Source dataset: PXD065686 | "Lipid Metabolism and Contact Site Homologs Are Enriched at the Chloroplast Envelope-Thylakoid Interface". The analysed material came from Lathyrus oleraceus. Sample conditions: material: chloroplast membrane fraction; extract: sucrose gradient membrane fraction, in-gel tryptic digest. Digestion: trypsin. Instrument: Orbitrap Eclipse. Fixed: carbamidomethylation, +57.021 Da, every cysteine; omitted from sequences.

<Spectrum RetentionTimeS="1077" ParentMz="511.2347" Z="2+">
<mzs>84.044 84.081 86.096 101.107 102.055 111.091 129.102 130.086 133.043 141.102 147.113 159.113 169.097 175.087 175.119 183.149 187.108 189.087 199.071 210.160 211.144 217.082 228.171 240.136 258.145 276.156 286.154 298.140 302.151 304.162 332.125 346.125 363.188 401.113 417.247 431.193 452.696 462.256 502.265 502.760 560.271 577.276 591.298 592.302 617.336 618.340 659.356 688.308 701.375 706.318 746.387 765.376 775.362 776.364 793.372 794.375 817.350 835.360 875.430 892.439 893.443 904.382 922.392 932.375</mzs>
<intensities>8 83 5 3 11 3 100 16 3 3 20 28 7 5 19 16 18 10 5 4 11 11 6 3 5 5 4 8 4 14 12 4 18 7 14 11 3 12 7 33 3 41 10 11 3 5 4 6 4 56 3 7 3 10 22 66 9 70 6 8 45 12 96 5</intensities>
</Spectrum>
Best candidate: VSEECLER (firm, 99%)
Modifications: only the fixed ones
Elemental formula: C40H68N12O17S
Theoretical neutral mass: 1020.4546 Da
Mass error: +0.2 ppm
Explained intensity: 41%
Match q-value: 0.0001
Organism: Pisum sativum
Order not shown by the fragments: none
Fragment matches: 175.119: y1 +R | 304.162: y2 +E | 417.247: y3 +L | 577.276: y4 +C | 706.318: y5 +E | 835.360: y6 +E | 922.392: y7 +S | 187.108: b2 +VS | 286.154: y2-H2O | 688.308: y5-H2O | 817.350: y6-H2O | 904.382: y7-H2O | 452.696: y7-H2O++ | 169.097: b2-H2O | 298.140: b3-H2O | 159.113: a2 | 346.125: int. SEE | 84.044: immonium E-H2O | 86.096: immonium L/I | 102.055: immonium E | 133.043: immonium C(cam)